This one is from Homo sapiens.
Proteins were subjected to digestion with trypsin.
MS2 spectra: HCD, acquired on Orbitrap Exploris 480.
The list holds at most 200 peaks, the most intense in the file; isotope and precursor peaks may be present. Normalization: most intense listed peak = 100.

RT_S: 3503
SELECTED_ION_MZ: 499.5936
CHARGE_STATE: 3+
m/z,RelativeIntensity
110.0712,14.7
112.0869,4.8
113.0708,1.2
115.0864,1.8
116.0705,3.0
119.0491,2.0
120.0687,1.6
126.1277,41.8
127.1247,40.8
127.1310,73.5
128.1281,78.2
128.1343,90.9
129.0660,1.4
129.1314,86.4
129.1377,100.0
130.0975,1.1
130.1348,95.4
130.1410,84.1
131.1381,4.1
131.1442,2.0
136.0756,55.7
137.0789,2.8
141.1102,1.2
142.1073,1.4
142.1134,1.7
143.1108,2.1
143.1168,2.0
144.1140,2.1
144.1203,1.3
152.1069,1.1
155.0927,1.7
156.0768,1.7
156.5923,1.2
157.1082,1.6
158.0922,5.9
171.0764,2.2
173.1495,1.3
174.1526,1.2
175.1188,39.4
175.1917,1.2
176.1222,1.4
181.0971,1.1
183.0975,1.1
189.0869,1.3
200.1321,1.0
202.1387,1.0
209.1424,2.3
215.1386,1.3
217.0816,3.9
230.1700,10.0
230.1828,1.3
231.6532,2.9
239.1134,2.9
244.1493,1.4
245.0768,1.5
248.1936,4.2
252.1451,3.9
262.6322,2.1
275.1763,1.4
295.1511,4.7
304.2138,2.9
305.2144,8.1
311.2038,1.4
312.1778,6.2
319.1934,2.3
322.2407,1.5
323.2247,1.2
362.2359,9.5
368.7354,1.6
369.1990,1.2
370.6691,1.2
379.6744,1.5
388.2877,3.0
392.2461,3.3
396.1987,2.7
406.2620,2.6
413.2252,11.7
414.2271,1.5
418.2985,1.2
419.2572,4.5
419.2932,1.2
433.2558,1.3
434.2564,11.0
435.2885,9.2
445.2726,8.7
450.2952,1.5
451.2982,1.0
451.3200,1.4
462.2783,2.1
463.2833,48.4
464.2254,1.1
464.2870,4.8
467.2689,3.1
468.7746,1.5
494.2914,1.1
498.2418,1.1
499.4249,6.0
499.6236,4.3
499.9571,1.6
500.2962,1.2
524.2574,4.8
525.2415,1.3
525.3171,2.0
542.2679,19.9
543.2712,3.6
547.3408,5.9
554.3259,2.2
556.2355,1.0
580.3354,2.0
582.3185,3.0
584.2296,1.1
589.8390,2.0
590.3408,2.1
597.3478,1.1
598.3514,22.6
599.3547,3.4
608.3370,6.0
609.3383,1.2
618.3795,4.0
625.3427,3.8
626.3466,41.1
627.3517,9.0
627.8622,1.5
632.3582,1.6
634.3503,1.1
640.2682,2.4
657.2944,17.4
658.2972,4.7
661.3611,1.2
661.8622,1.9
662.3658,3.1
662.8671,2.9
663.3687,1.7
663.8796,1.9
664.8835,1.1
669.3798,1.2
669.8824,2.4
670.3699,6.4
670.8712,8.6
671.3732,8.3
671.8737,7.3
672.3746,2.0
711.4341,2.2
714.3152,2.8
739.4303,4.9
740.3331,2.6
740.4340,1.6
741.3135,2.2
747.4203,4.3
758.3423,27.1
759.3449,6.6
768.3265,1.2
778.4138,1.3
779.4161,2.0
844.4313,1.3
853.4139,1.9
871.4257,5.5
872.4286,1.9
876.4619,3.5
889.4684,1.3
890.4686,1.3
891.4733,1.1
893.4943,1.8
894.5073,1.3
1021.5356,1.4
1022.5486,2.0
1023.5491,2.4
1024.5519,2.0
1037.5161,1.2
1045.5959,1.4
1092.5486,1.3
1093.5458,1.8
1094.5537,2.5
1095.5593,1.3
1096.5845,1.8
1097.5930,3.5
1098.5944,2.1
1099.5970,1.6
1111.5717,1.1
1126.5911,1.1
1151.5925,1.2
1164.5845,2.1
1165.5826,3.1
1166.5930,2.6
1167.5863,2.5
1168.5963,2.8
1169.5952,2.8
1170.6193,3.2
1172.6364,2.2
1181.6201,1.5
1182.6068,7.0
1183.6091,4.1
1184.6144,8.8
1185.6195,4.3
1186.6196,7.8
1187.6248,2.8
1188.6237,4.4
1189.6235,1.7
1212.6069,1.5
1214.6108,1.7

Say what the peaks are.
175.1188 y_1 +R, 312.1778 y_2 +H, 156.5923 y_2++, 413.2252 y_3 +T, 542.2679 y_4 +E, 657.2944 y_5 +D, 758.3423 y_6 +T, 379.6744 y_6++, 871.4257 y_7 +L, 362.2359 b_1 +(+304.21)-G, 463.2833 b_2 +T, 626.3466 b_3 +Y, 739.4303 b_4 +L, 157.1082 y_1-H2O, 158.0922 y_1-NH3, 295.1511 y_2-NH3, 396.1987 y_3-NH3, 524.2574 y_4-H2O, 525.2415 y_4-NH3, 262.6322 y_4-H2O++, 640.2682 y_5-NH3, 740.3331 y_6-H2O, 741.3135 y_6-NH3, 370.6691 y_6-H2O++, 853.4139 y_7-H2O, 445.2726 b_2-H2O, 608.3370 b_3-H2O, 435.2885 a_2, 598.3514 a_3, 711.4341 a_4, 189.0869 int TD-CO, 215.1386 int LT, 217.0816 int TD, 239.1134 int TH, 245.0768 int DE, 110.0712 immonium H, 112.0869 immonium R-NH3, 136.0756 immonium Y, 305.2144 whole tag, 126.1277 reporter ion, 127.1247 reporter ion, 127.1310 reporter ion, 128.1281 reporter ion, 128.1343 reporter ion, 129.1314 reporter ion, 129.1377 reporter ion, 130.1348 reporter ion, 130.1410 reporter ion, 131.1381 reporter ion, 131.1442 reporter ion, 137.0789 immonium Y isotope, 176.1222 y_1 isotope, 414.2271 y_3 isotope, 464.2870 b_2 isotope, 543.2712 y_4 isotope, 599.3547 a_3 isotope, 609.3383 b_3-H2O isotope, 627.3517 b_3 isotope, 658.2972 y_5 isotope, 740.4340 b_4 isotope, 759.3449 y_6 isotope, 872.4286 y_7 isotope

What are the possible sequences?
(+304.21)-GTYLTDETHR (0.99)